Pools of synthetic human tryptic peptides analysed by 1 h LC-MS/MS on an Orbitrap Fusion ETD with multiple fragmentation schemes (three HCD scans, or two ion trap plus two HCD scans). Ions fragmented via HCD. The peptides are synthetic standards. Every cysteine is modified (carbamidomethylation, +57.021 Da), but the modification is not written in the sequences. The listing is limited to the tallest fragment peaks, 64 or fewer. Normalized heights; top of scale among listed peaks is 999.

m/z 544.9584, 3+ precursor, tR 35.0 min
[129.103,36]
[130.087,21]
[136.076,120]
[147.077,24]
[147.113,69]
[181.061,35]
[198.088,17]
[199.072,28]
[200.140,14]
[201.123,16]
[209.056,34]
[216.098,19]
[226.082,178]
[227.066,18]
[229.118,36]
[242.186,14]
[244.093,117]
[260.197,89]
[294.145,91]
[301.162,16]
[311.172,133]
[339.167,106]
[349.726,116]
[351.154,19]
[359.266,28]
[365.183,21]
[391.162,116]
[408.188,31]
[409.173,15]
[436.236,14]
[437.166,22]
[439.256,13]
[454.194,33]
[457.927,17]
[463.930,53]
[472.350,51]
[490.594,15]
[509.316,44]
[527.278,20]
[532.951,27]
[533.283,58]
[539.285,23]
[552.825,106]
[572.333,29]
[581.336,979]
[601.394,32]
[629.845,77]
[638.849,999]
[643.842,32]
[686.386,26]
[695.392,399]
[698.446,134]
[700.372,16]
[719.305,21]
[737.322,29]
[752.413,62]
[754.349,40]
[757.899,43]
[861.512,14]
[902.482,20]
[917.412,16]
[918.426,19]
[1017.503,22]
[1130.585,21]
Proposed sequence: ENLDGSRYPELVLK
Chance of being right: 0.99
Mods: none
Chemical formula: C72H117N19O24
Monoisotopic mass: 1631.8519 Da
Precursor mass error: +0.9 ppm
Backbone bonds with an ion: 12 of 13
Ion assignments:
[129.103,36] [y1-H2O]
[130.087,21] [y1-NH3]
[136.076,120] [Y immonium]
[147.077,24] [unknown]
[147.113,69] [y1]
[181.061,35] [unknown]
[198.088,17] [unknown]
[199.072,28] [unknown]
[200.140,14] [unknown]
[201.123,16] [int. LD-CO]
[209.056,34] [unknown]
[216.098,19] [a2]
[226.082,178] [b2-H2O]
[227.066,18] [b2-NH3]
[229.118,36] [int. LD]
[242.186,14] [y2-H2O]
[244.093,117] [b2]
[260.197,89] [y2]
[294.145,91] [unknown]
[301.162,16] [int. GSR]
[311.172,133] [unknown]
[339.167,106] [b3-H2O]
[349.726,116] [y6²⁺]
[351.154,19] [unknown]
[359.266,28] [y3]
[365.183,21] [unknown]
[391.162,116] [unknown]
[408.188,31] [unknown]
[409.173,15] [unknown]
[436.236,14] [unknown]
[437.166,22] [unknown]
[439.256,13] [int. PELV]
[454.194,33] [b4-H2O]
[457.927,17] [unknown]
[463.930,53] [y12³⁺]
[472.350,51] [y4]
[490.594,15] [unknown]
[509.316,44] [unknown]
[527.278,20] [unknown]
[532.951,27] [unknown]
[533.283,58] [unknown]
[539.285,23] [p-NH3³⁺]
[552.825,106] [y9²⁺]
[572.333,29] [y10-H2O²⁺]
[581.336,979] [y10²⁺]
[601.394,32] [y5]
[629.845,77] [y11-H2O²⁺]
[638.849,999] [y11²⁺]
[643.842,32] [unknown]
[686.386,26] [y12-H2O²⁺]
[695.392,399] [y12²⁺]
[698.446,134] [y6]
[700.372,16] [unknown]
[719.305,21] [unknown]
[737.322,29] [unknown]
[752.413,62] [y13²⁺]
[754.349,40] [b7-H2O]
[757.899,43] [unknown]
[861.512,14] [y7]
[902.482,20] [unknown]
[917.412,16] [b8-H2O]
[918.426,19] [unknown]
[1017.503,22] [unknown]
[1130.585,21] [unknown]